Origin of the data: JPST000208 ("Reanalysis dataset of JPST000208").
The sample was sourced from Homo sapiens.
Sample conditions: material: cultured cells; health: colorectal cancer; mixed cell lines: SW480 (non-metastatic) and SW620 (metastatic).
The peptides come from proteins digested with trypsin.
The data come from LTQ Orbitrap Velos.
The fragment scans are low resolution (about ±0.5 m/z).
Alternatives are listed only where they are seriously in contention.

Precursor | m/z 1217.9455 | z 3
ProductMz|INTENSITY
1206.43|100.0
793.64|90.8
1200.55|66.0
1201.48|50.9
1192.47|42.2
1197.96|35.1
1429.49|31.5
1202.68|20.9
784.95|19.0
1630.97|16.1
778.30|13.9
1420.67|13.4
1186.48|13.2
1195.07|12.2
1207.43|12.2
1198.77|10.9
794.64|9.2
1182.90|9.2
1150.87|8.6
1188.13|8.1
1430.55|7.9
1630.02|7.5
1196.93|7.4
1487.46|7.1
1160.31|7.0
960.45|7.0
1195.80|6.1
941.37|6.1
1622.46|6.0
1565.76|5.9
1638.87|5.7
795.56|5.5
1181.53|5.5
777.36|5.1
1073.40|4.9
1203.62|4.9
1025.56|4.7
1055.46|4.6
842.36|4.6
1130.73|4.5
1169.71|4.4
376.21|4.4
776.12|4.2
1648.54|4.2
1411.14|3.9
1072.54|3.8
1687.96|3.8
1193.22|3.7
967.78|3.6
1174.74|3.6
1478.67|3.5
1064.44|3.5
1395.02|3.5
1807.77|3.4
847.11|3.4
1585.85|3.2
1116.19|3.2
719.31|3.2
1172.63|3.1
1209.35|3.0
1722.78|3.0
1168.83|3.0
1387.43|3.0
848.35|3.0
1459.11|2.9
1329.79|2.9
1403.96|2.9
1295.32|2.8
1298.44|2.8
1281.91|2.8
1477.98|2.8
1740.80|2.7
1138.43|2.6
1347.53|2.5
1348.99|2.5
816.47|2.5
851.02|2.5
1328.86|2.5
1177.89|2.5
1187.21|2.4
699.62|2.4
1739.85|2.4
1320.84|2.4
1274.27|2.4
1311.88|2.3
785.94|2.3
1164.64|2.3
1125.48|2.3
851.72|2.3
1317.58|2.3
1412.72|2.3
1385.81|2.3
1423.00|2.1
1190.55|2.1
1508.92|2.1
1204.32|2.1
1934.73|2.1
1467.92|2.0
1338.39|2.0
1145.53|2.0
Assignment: QGPGPSRDYSHYYTTIQDLRDKILGATIENSR [90%]
Molecular formula: C158H247N47O53
Calculated mass: 3650.8077 Da
Intensity explained: 21%
Backbone bonds with an ion: 5 of 31
From protein: Keratin, type I cytoskeletal 19 (KRT19, P08727)
Residues: 119-150
Species: Homo sapiens
Observed mass: 3650.815 Da
Assigned peaks: 793.64 (y14^2), 1429.49 (y24^2), 778.30 (b8-NH3), 1420.67 (y24-NH3^2 or y24-H2O^2), 960.45 (y9), 941.37 (b9-NH3), 1638.87 (b29^2), 777.36 (b8-H2O), 376.21 (y3), 1585.85 (y14), 719.31 (y6)